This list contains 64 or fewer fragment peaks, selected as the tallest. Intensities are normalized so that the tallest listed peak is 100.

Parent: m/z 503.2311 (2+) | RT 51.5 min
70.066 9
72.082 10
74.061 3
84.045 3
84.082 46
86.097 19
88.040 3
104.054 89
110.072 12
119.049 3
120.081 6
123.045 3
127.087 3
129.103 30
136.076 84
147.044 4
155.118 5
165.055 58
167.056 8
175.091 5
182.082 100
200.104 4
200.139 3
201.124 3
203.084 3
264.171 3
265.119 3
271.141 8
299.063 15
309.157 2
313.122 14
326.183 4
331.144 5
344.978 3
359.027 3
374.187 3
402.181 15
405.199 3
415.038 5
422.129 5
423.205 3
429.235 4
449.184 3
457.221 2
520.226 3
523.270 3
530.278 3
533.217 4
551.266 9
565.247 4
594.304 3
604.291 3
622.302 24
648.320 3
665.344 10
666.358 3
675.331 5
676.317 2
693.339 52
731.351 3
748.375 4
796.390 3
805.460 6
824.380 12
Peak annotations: 182.08 y1 +Y; 313.12 y2 +M; 423.21 b3 +KYM; 551.27 b5 +GA; 622.30 b6 +A; 693.34 b7 +A; 824.38 b8 +M; 405.20 b3-H2O; 604.29 b6-H2O; 675.33 b7-H2O; 676.32 b7-NH3; 264.17 a2; 523.27 a5; 594.30 a6; 665.34 a7; 796.39 a8; 175.09 internal AM-CO; 200.10 internal GAA; 203.08 internal AM; 271.14 internal GAAA; 331.14 internal MGAA; 84.08 imm. K-NH3; 104.05 imm. M; 136.08 imm. Y
Match: KYMGAAAMY [firm]
Chemical formula: C45H68N10O12S2
Calculated mass: 1004.4460 Da
Error: +1.7 ppm
Share of listed intensity explained: 64%
Bonds covered: 5 of 8
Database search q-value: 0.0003
Protein: Prostaglandin E synthase 2 (PTGES2, Q9H7Z7)
Location: 279-287
Stretches of unproven order: K1-M3, G4-A5

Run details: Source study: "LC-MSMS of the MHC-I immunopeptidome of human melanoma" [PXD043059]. The material is from Homo sapiens. Recorded for this sample: extract: MHC class I immunoprecipitated peptides. No enzymatic digestion preceded the measurement of these peptides. Spectra from orbitrap.